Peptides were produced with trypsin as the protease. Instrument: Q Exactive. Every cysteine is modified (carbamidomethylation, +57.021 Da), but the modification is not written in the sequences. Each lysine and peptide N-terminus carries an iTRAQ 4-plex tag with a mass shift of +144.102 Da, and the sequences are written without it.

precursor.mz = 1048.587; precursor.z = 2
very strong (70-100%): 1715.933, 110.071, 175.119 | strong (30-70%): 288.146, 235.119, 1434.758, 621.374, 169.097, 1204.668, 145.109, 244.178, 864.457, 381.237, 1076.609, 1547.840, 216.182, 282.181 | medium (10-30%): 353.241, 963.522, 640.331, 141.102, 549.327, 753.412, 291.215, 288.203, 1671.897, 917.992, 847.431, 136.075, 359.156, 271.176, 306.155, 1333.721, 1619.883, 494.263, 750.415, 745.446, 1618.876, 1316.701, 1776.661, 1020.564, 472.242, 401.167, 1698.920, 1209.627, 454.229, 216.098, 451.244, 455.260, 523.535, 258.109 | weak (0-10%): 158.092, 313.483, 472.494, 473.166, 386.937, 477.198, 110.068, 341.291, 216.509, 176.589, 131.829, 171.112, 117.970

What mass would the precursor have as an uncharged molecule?
The value is 2095.159 Da, the product of (m/z − 1.00728) and 2.

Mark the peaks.
175.119 y1 +R | 288.203 y2 +L | 621.374 y5 +YGI | 750.415 y6 +E | 864.457 y7 +N | 963.522 y8 +V | 1076.609 y9 +L | 1204.668 y10 +Q | 1333.721 y11 +E | 1434.758 y12 +T | 1547.840 y13 +L | 1618.876 y14 +A | 1715.933 y15 +P | 244.178 b1 +V | 381.237 b2 +H | 549.327 b4 +PA | 1020.564 b8 | 158.092 y1-NH3 | 271.176 y2-NH3 | 847.431 y7-NH3 | 1698.920 y15-NH3 | 917.992 y16-H2O²⁺ | 745.446 b6-H2O | 216.182 a1 | 353.241 a2 | 141.102 internal PA-CO | 169.097 internal PA | 171.112 internal GI | 235.119 internal HP | 258.109 internal EQ | 282.181 internal PAL | 306.155 internal HPA | 359.156 internal TEQ | 455.260 internal QLVN | 472.242 internal LTEQ | 640.331 internal PALTEQ | 110.071 imm H | 136.075 imm Y | 145.109 tag ion | 1619.883 y14 iso1

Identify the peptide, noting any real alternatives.
VHPALTEQLVNEYGILR, almost certain

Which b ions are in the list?
b1, b2, b4 and b8.